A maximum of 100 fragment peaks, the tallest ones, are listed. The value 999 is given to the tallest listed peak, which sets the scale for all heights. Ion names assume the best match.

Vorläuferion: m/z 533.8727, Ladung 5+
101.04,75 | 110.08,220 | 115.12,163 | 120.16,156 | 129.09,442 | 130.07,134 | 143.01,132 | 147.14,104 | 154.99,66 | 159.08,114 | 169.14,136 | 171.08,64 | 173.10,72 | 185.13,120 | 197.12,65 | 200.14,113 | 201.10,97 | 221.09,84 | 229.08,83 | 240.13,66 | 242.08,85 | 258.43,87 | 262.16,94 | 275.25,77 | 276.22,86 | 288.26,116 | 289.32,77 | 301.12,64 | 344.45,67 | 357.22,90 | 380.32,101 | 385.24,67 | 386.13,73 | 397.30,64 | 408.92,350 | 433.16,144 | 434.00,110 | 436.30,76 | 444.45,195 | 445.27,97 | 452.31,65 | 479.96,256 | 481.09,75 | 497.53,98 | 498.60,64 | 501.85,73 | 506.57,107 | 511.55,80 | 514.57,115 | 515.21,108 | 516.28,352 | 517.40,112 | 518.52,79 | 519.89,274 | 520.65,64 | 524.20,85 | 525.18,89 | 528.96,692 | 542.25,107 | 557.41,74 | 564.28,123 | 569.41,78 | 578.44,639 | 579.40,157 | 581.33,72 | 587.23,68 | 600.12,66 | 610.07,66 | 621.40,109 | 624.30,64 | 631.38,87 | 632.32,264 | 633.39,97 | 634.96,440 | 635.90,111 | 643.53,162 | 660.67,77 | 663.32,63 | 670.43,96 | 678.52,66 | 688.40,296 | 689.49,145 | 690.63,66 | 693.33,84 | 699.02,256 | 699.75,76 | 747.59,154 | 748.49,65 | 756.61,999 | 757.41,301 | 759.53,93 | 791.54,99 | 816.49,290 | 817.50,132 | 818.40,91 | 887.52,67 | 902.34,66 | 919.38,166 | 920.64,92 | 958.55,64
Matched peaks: y1 = 147.14, y2 = 275.25, y4 = 445.27, y5 = 516.28, y6 = 631.38, y7 = 688.40, y8 = 759.53, y9 = 816.49, y9^2+ = 408.92, y10 = 887.52, y10^2+ = 444.45, y11 = 958.55, y11^2+ = 479.96, b6 = 632.32, b8 = 919.38, b9^2+ = 528.96, b11^2+ = 634.96, b12^2+ = 699.02, b13^2+ = 756.61, y7-18 = 670.43, b8-17 = 902.34, a2 = 200.14, a1 or y1-18 = 129.09, H immonium = 110.08, W immonium = 159.08, y5 isotope = 517.40, b6 isotope = 633.39, y7 isotope = 689.49, y9 isotope = 817.50
Best hit: RADSSDWTHVLQDPVAAGAGDAGLKK
Reliability: near certain
Molecular formula: C114H181N35O39
Bonds covered: 16 of 25
Species: Mus musculus
Observed mass: 2664.327 Da
Order not shown by the fragments: R1-D6, W7-T8, V10-L11, P14-V15, G23-L24

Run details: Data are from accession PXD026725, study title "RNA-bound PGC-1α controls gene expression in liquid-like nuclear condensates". Taxon: Mus musculus. Peptides were generated by digestion with trypsin. MS2 resolution: low (0.5 m/z tolerance).